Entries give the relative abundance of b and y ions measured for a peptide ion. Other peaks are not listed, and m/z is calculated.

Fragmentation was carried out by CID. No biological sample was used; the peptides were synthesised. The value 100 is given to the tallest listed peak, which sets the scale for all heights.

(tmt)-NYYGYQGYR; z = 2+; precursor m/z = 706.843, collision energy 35
338.182/4(y2)  343.666/9(y5++)  344.213/69(b1)  395.204/17(y3)  453.709/2(y7++)  507.276/80(b2)
523.262/26(y4)  535.241/21(y8++)  670.340/69(b3)  686.326/93(y5)  727.361/76(b4)  743.347/71(y6)
890.425/84(b5)  906.410/100(y7)  1018.483/85(b6)  1069.474/89(y8)  1075.505/67(b7)  1238.568/75(b8)

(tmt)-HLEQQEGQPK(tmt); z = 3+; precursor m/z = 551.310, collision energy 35
237.168/5(y2++)  369.211/2(b4++)  376.276/5(y1)  394.229/1(y5++)  433.240/9(b5++)  458.258/2(y6++)
473.328/67(y2)  480.313/2(b2)  497.761/28(b6++)  522.288/2(y7++)  526.272/11(b7++)  590.301/100(b8++)
601.387/4(y3)  609.356/3(b3)  658.409/9(y4)  737.414/4(b4)  787.451/2(y5)  865.473/2(b5)
994.516/1(b6)  1051.537/2(b7)  1179.596/2(b8)

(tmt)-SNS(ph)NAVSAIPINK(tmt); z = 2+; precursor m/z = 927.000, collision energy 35
317.202/1(b1)  376.276/7(y1)  431.245/2(b2)  490.319/8(y2)  603.403/2(y3)  700.456/100(y4)
783.324/6(b5)  813.540/13(y5)  882.392/21(b6)  884.577/9(y6)  969.424/1(b7)  971.609/27(y7)
1040.461/3(b8)  1070.677/8(y8)  1141.714/3(y9)  1153.545/42(b9)  1255.757/9(y10)  1363.682/2(b11)
1477.725/3(b12)

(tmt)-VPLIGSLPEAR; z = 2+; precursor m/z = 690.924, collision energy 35
246.156/7(y2)  329.239/28(b1)  472.251/2(y4)  526.809/1(y10++)  539.375/3(b3)  652.460/4(b4)
672.367/2(y6)  709.481/1(b5)  729.389/9(y7)  796.513/3(b6)  842.473/5(y8)  909.597/7(b7)
955.557/1(y9)  1052.610/100(y10)  1135.692/14(b9)  1206.729/2(b10)

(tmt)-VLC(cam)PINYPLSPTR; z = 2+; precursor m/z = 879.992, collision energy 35
329.239/34(b1)  373.219/6(y3)  442.323/33(b2)  460.251/5(y4)  573.336/4(y5)  602.353/49(b3)
659.335/3(y11++)  670.388/30(y6)  699.406/2(b4)  812.490/13(b5)  833.452/15(y7)  926.533/21(b6)
947.495/18(y8)  1060.579/5(y9)  1089.596/31(b7)  1157.631/100(y10)  1186.649/1(b8)  1299.733/10(b9)
1317.662/53(y11)  1386.765/12(b10)  1430.746/66(y12)  1584.866/5(b12)

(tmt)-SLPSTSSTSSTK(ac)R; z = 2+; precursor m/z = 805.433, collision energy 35
317.202/27(b1)  345.224/2(y2)  430.286/32(b2)  446.272/1(y3)  533.304/3(y4)  590.794/2(y11++)
614.371/4(b4)  620.336/5(y5)  647.336/2(y12++)  715.419/5(b5)  721.384/4(y6)  889.483/3(b7)
895.448/9(y8)  990.531/4(b8)  996.496/6(y9)  1077.562/5(b9)  1083.528/6(y10)  1164.595/4(b10)
1180.580/100(y11)  1265.642/4(b11)  1293.664/11(y12)  1435.748/6(b12)